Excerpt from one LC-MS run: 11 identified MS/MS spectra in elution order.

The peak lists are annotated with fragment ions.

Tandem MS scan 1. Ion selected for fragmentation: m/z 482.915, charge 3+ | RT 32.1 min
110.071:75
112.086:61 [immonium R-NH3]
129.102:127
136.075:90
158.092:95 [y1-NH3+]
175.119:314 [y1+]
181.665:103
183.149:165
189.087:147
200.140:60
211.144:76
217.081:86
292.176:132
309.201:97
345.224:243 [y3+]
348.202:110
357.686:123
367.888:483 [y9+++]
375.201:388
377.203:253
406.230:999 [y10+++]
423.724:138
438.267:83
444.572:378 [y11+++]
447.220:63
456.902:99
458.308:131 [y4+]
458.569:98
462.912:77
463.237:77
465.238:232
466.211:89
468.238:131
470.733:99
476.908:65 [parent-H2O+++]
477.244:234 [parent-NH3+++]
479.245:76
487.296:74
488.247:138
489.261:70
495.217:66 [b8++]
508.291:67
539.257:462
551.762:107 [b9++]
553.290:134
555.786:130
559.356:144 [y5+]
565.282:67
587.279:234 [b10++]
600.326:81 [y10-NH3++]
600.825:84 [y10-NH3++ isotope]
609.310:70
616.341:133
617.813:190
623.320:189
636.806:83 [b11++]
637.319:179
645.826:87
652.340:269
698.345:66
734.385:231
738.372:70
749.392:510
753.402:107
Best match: DDDRRTETIAVR (90%)
PTMs: none
Cleavages seen: 8 of 11

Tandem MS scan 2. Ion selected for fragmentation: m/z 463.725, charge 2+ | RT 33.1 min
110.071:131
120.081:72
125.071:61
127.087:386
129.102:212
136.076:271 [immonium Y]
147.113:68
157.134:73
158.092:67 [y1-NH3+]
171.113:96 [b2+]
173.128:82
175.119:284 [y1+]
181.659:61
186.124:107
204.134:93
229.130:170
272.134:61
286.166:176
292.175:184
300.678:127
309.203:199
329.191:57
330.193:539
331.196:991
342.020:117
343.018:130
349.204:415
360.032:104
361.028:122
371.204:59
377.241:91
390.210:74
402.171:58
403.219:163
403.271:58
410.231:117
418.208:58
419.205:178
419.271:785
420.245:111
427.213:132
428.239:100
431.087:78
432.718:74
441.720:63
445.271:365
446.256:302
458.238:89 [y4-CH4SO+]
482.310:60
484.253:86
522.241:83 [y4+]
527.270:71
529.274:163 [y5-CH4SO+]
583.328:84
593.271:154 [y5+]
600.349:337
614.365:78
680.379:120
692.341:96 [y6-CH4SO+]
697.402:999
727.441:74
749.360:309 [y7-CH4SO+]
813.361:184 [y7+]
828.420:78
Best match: IGYAEAM(ox)R (90%)
PTMs: oxidation on M7
Cleavages seen: 5 of 7

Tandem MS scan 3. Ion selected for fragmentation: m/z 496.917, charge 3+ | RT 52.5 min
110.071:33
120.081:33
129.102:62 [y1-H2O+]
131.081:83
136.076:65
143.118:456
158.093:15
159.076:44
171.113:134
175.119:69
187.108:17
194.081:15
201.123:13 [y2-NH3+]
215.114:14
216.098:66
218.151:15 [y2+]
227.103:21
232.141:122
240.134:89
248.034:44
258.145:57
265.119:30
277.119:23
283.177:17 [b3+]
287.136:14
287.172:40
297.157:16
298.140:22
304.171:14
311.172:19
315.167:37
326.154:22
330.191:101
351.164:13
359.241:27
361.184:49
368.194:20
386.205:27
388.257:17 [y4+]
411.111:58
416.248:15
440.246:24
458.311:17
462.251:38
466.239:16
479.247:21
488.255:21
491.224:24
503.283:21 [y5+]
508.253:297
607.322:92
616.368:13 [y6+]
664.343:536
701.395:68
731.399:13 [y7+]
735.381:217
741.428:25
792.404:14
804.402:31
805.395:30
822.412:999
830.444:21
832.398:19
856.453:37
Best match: GKPM(ox)AADADLDGLAK (90%)
PTMs: oxidation on M4
Cleavages seen: 6 of 14
Further peaks fit a co-eluting peptide: AVSAGVFEGR (2+), giving 171.11 [b2+]; 175.12 [y1+]; 232.14 [y2+]; 258.15 [b3+]; 361.18 [y3+]; 386.21 [b5+]; 508.25 [y4+]; 607.32 [y5+]; 664.34 [y6+]; 735.38 [y7+]; 822.41 [y8+]

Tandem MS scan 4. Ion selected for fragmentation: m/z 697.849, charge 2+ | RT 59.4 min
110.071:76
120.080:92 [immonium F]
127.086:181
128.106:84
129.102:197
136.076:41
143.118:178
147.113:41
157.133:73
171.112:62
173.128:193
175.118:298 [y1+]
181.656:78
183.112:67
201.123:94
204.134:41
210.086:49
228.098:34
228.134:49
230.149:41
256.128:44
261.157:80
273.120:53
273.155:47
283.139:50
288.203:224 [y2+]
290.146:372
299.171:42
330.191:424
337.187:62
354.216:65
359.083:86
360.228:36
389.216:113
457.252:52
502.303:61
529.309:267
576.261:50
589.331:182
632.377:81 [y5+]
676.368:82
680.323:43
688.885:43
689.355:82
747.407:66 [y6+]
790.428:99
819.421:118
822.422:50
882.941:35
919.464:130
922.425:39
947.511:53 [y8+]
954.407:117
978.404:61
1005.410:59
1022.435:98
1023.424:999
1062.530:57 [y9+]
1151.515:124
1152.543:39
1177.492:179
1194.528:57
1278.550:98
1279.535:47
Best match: QGFDSIDKTDLR (90%)
PTMs: none
Cleavages seen: 6 of 11

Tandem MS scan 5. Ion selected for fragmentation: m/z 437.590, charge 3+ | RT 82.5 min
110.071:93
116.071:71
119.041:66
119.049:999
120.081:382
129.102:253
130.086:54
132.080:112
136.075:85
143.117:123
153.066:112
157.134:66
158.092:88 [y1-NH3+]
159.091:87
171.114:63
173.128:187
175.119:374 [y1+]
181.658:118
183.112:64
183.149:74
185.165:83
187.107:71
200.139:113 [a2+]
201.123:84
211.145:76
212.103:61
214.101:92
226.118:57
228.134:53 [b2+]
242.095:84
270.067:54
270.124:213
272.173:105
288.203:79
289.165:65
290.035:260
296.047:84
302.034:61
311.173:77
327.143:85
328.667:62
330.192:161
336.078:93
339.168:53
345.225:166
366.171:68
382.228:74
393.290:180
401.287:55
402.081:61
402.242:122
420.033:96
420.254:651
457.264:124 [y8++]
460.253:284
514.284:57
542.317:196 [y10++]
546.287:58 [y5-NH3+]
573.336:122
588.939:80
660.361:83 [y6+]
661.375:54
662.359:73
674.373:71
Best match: NLGIPRPTLSSR (90%)
PTMs: none
Cleavages seen: 4 of 11

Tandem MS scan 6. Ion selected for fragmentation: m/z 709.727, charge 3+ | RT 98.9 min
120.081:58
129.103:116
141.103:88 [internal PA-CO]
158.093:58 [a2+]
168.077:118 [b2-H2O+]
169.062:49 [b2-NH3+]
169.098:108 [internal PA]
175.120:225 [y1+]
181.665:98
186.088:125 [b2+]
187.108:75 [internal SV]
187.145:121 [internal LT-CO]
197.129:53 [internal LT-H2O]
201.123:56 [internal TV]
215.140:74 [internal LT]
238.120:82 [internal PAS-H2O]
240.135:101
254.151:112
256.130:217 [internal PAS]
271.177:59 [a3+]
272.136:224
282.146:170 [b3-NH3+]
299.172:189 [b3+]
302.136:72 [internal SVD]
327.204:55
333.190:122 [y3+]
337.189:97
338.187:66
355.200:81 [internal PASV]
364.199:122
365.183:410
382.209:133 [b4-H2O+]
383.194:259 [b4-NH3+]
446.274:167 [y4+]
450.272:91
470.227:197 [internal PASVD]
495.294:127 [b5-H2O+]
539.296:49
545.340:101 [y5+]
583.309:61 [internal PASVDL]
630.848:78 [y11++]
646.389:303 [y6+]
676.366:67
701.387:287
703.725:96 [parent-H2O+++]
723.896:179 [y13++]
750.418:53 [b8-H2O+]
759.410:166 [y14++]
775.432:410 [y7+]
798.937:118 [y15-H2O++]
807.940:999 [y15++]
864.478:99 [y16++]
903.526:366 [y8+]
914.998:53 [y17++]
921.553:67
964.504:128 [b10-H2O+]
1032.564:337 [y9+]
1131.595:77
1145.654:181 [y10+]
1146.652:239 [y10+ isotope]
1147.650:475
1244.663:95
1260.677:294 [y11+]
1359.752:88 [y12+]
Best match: QGLTLPASVDLEKETVITGR (99%)
PTMs: none
Cleavages seen: 17 of 19

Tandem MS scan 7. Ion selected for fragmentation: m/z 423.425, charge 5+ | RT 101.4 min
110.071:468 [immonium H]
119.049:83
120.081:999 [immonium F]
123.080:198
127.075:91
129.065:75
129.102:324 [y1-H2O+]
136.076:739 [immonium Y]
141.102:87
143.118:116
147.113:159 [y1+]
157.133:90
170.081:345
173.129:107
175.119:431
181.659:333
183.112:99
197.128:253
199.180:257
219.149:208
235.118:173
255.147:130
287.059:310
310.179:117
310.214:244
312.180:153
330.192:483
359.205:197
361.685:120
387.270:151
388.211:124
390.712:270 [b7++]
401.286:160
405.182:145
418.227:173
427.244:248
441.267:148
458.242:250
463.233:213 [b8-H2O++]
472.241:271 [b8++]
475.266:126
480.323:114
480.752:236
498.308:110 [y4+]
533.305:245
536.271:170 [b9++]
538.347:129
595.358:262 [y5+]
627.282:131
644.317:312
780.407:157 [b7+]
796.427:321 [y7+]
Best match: RKHTEAGYQFVNSPHITK (90%)
PTMs: none
Cleavages seen: 7 of 17

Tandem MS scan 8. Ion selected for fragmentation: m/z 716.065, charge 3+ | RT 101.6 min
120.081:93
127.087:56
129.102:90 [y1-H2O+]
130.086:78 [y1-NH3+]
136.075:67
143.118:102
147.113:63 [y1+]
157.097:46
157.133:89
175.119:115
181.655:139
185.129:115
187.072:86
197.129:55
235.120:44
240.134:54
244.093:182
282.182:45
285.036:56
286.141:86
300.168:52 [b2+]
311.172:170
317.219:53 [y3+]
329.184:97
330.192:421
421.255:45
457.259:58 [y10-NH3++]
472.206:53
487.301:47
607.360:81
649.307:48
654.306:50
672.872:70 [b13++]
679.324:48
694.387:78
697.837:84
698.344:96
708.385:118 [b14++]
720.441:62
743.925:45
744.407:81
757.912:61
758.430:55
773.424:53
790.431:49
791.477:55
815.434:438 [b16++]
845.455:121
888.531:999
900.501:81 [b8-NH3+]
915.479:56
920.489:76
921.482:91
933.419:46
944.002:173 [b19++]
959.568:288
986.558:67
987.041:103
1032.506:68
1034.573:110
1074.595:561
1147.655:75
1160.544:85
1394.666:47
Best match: (ac)-TRPRPPLGPAMAGAVDLSGIK (90%)
PTMs: acetylation on the N-terminus
Cleavages seen: 7 of 20
Further peaks fit a co-eluting peptide: ADGIDAPALFLTAR (2+), giving 175.12 [y1+]; 187.07 [b2+]; 244.09 [b3+]; 472.21 [b5+]; 607.36 [y5+]; 720.44 [y6+]; 791.48 [y7+]; 888.53 [y8+]; 959.57 [y9+]; 1074.60 [y10+]

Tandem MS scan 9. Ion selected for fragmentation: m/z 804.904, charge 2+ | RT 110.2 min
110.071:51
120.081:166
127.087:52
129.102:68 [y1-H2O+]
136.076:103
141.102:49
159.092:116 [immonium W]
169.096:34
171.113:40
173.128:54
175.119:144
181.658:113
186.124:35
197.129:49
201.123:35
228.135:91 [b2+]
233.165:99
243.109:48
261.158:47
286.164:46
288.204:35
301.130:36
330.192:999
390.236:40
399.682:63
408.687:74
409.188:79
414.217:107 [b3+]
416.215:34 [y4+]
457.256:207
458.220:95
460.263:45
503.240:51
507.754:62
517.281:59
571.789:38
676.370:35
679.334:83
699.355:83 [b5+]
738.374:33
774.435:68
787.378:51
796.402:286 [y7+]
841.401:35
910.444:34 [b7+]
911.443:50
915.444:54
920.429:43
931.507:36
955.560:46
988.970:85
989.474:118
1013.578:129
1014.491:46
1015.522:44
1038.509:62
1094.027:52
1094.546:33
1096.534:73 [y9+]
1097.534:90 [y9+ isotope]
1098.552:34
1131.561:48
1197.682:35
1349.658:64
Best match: INWVWNPPWGPDK (99%)
PTMs: none
Cleavages seen: 7 of 12

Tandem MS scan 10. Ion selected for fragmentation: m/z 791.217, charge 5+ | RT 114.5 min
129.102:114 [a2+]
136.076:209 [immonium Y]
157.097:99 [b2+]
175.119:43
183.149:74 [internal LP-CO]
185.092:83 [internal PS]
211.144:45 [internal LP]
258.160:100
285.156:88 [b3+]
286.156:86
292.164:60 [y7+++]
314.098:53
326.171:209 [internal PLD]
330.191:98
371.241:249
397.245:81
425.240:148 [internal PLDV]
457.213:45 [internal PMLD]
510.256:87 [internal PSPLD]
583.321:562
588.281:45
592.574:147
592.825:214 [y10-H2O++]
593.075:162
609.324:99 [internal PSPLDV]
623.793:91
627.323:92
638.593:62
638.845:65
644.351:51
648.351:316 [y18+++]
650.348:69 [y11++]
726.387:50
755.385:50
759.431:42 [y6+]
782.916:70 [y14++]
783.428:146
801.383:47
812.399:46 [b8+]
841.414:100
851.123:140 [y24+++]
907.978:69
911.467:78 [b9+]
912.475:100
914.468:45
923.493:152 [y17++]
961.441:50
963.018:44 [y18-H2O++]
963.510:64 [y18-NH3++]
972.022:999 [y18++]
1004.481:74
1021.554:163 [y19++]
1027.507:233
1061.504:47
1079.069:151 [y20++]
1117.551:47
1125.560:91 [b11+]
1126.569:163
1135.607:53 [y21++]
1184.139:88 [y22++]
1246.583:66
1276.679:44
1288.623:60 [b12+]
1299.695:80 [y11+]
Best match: GVQPMLDAVVDYLPSPLDVPPAIGHAPAKEDEEVVRK (90%)
PTMs: none
Cleavages seen: 17 of 36
Further peaks fit a co-eluting peptide: WVASVEELM(ox)NAVDESIPDPVR (3+), giving 175.12 [y1+]; 286.16 [b2+]; 371.24 [y3+]; 583.32 [y5+]; 801.38 [b7+]; 912.48 [y8+]; 914.47 [b8+]; 1027.51 [y9+]; 1061.50 [b9+]; 1126.57 [y10+]; 1246.58 [b11+]

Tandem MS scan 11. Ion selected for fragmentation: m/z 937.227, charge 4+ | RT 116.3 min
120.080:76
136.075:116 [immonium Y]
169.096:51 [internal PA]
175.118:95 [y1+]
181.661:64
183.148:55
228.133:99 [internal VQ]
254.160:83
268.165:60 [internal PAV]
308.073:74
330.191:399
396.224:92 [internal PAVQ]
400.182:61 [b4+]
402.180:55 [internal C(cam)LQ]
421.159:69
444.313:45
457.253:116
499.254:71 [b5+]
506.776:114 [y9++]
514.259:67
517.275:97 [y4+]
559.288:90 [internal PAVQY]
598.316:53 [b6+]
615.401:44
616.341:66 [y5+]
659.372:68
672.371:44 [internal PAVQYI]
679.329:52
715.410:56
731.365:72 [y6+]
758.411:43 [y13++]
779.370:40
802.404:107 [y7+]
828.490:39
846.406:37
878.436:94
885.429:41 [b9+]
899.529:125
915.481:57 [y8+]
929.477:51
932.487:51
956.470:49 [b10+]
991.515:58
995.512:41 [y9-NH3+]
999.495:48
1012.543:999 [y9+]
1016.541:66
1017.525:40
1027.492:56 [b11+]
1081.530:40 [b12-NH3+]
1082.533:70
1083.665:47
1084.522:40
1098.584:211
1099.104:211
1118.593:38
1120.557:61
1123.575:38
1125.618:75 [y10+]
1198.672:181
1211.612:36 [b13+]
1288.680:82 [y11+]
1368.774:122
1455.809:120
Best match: VNGEVVADTAAALC(cam)LQEASYPAVQYIPLADVVQDR (99%)
PTMs: carbamidomethylation on C14
Cleavages seen: 17 of 34

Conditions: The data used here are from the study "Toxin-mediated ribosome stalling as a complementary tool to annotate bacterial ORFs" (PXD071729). The sample comes from Mycobacterium tuberculosis H37Rv. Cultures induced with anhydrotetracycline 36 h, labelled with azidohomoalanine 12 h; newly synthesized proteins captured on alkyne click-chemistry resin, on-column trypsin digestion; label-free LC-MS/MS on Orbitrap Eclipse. The digest was prepared with trypsin. Spectra from Orbitrap Eclipse.